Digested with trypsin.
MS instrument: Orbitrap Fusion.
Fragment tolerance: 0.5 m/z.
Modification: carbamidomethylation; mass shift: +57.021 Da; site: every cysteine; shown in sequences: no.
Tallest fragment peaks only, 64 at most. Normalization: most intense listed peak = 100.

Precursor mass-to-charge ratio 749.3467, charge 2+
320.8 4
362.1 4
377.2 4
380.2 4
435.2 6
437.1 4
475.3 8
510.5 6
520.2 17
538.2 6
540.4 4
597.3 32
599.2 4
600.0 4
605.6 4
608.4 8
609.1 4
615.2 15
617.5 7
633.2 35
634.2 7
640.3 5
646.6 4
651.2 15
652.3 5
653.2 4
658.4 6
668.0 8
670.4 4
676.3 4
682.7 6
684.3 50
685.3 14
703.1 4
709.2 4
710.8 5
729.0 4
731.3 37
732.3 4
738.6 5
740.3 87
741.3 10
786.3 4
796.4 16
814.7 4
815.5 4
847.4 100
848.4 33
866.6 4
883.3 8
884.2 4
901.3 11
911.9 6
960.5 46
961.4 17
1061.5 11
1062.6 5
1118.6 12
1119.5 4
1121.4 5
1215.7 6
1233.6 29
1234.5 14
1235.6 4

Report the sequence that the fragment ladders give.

The precursor appears at m/z 749.3467 with charge 2+; its neutral mass is 1496.679 Da.

Reading from the C-terminal end, the y series starts at water plus a proton (19.018):
y(n) 377.2: +358.2 = unidentified residues
y(n) 540.4: +163.2 = Y
y(n) 597.3: +56.9 = G
y(n) 684.3: +87.0 = S
y(n) 847.4: +163.1 = Y
y(n) 960.5: +113.1 = L/I
y(n) 1061.5: +101.0 = T
y(n) 1118.6: +57.1 = G
y(n) 1233.6: +115.0 = D
Beyond the last y ion, up to the whole peptide (MH+): 264.1 = a gap, perhaps T + Y

The b series goes from the N-terminus, and its starting value is a proton (1.007):
b(n) 380.2: +379.2 = unidentified residues
b(n) 437.1: +56.9 = G
b(n) 538.2: +101.1 = T
b(n) 651.2: +113.0 = L/I
b(n) 901.3: +250.1 = a gap, perhaps H + L/I, or S + Y
b(n) 1121.4: +220.1 = a gap, perhaps G + Y
Beyond the last b ion, up to the whole peptide (MH+, less water): 358.3 = unidentified residues

The steps fix {264.1}DGTLYSGY{358.2}, where a mass stands for residues that they leave open. L = Leu or Ile.

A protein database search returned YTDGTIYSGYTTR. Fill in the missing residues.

Gap 264.1 -> YT (264.111)
Gap 358.2 -> TTR (358.196)
The whole peptide comes to 1496.678 Da, against 1496.679 measured.

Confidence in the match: 0.99
Ion assignments:
y7	847.4
precursor-H2O 2+	740.3
y6	684.3
y8	960.5
b6-H2O	633.2
y7 isotope	848.4
y5	597.3
y11	1233.6
y8 isotope	961.4
b5-H2O	520.2
b7-H2O	796.4
b6	651.2
y11 isotope	1234.5
y6 isotope	685.3
y10	1118.6
y9	1061.5
b8	901.3
b8-H2O	883.3
b6-H2O isotope	634.2
b5	538.2
y9 isotope	1062.6
b10	1121.4
b6 isotope	652.3
y4	540.4
b8-H2O isotope	884.2
y10 isotope	1119.5
y3	377.2
b4	437.1
b3-H2O	362.1
a7	786.3
b3	380.2